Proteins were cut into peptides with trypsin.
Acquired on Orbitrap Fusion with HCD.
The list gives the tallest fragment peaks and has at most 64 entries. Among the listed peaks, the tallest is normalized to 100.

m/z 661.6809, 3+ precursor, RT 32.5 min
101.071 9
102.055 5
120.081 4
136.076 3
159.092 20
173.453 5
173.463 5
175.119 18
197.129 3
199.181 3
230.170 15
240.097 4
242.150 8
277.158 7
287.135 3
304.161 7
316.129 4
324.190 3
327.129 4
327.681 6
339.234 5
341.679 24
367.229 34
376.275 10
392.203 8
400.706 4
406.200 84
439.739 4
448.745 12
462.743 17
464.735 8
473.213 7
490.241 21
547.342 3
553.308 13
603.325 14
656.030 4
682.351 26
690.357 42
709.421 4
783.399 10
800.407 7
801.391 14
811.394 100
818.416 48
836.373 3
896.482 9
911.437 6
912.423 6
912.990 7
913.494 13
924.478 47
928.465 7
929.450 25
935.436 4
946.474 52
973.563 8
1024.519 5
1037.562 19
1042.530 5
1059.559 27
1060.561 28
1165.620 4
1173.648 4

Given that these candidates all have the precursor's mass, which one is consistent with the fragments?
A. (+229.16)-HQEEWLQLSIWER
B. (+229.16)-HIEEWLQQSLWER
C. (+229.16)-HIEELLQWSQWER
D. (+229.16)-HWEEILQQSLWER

(D)

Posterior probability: 0.99
Marked peaks: 175.119 y(1), 304.161 y(2), 490.241 y(3), 603.325 y(4), 690.357 y(5), 818.416 y(6), 946.474 y(7), 1059.559 y(8), 367.229 b(1), 553.308 b(2), 277.158 b(2)++, 682.351 b(3), 341.679 b(3)++, 811.394 b(4), 406.200 b(4)++, 924.478 b(5), 462.743 b(5)++, 1037.562 b(6), 1165.620 b(7), 287.135 y(2)-NH3, 473.213 y(3)-NH3, 800.407 y(6)-H2O, 801.391 y(6)-NH3, 400.706 y(6)-H2O++, 928.465 y(7)-H2O, 929.450 y(7)-NH3, 464.735 y(7)-H2O++, 1042.530 y(8)-NH3, 339.234 a(1), 783.399 a(4), 896.482 a(5), 242.150 internal LQ, 316.129 internal WE, 101.071 immonium Q, 102.055 immonium E, 159.092 immonium W, 230.170 intact tag, 1060.561 y(8) M+1